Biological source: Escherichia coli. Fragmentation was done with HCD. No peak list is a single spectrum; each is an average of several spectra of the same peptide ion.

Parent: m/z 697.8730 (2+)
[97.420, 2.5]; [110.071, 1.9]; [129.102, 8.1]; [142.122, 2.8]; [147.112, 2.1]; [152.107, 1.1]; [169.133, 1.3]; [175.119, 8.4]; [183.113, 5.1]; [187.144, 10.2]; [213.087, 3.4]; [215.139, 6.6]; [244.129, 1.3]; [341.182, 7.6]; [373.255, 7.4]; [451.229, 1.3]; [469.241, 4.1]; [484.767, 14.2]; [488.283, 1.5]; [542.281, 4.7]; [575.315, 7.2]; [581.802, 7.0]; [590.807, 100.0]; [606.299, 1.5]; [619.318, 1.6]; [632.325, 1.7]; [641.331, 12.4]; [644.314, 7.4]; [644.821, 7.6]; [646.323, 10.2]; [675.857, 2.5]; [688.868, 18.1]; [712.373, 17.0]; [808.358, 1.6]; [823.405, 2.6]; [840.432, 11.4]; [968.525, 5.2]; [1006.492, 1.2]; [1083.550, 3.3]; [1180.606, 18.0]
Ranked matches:
* LTPDKQHSDVVR: 0.99
Modifications: none; Formula: C59H99N19O20; Calculated monoisotopic mass: 1393.7314 Da; Bond coverage: 10 of 11; From protein: Ketol-acid reductoisomerase (NADP(+)) (ilvC, P05793); Order taken from the database: none
Ion assignments: 175.119 -> y1 +R | 373.255 -> y3 +VV | 488.283 -> y4 +D | 575.315 -> y5 +S | 712.373 -> y6 +H | 840.432 -> y7 +Q | 968.525 -> y8 +K | 484.767 -> y8++ | 1083.550 -> y9 +D | 542.281 -> y9++ | 1180.606 -> y10 +P | 590.807 -> y10++ | 641.331 -> y11++ +T | 215.139 -> b2 +LT | 823.405 -> y7-NH3 | 581.802 -> y10-H2O++ | 632.325 -> y11-H2O++ | 187.144 -> a2 | 688.868 -> parent-H2O++ | 213.087 -> internal PD | 244.129 -> internal DK | 341.182 -> internal PDK | 469.241 -> internal PDKQ | 606.299 -> internal PDKQH | 110.071 -> imm(H)